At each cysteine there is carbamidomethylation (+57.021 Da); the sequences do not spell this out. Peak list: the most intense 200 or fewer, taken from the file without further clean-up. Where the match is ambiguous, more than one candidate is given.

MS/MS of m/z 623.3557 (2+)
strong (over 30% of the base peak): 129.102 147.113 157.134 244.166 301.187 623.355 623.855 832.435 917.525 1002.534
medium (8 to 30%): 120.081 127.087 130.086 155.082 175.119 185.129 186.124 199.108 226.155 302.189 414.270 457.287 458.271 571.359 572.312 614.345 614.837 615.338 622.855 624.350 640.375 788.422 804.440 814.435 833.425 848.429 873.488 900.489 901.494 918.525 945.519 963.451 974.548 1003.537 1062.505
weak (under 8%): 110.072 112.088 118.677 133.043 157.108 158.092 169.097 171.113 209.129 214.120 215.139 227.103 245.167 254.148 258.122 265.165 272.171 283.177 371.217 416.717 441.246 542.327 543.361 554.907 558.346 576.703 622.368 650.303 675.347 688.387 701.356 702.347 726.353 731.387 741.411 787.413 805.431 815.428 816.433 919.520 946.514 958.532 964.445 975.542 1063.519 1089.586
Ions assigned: Imm-R-17 112.088, int GP-28 127.087, y(1)-18 129.102, y(1)-17 130.086, Imm-C(cam) 133.043, y(1) 147.113, int GP 155.082, int IG 171.113, int TI 215.139, y(2)-18 226.155, y(2) 244.166, y(2) M+1 245.167, y(3)-18 283.177, y(3) 301.187, y(3) M+1 302.189, y(4) 414.270, b(7)^2 416.717, b(4)-17 441.246, b(4) 458.271, a(5) 543.361, b(5) 571.359, precursor-18^2 614.345, precursor-17^2 614.837, precursor-17^2 M+1 615.338, precursor^2 623.355, precursor^2 M+1 623.855, y(6) 675.347, b(6) 731.387, y(7) 788.422, a(7) 804.440, b(7)-18 814.435, b(7) 832.435, a(8) 917.525, a(8) M+1 918.525, b(8) 945.519, b(8) M+1 946.514, a(9) 974.548, b(9) 1002.534, b(9) M+1 1003.537, y(10) 1089.586
Candidates:
1. RTSIICTIGPK - 0.99
Chemical formula: C53H96N16O16S; Calculated monoisotopic mass: 1244.6911 Da; Precursor error: +4.6 ppm; Bonds covered: 8 of 10; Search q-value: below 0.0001; Protein: Pyruvate kinase (ace-8, Q7RVA8); Taxon: Neurospora crassa; Stretches of unproven order: T2-I4

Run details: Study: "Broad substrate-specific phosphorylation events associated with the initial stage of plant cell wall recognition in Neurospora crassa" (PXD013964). The biological source of the sample is Neurospora crassa. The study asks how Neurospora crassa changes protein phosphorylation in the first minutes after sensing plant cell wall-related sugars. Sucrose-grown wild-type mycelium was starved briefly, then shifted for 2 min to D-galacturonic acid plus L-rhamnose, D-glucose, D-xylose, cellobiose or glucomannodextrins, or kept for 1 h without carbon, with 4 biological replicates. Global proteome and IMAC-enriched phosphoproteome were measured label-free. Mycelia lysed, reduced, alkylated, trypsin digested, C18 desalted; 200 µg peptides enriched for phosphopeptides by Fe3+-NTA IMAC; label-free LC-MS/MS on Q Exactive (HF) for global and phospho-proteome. Recorded for this sample: strain: FGSC 2489; genotype: wild type; medium: Vogel's salts, pre-grown on 2% sucrose; treatment: D-galacturonic acid + L-rhamnose; dose: 1 mM each; time: 2 minute. Proteolytic enzyme: trypsin.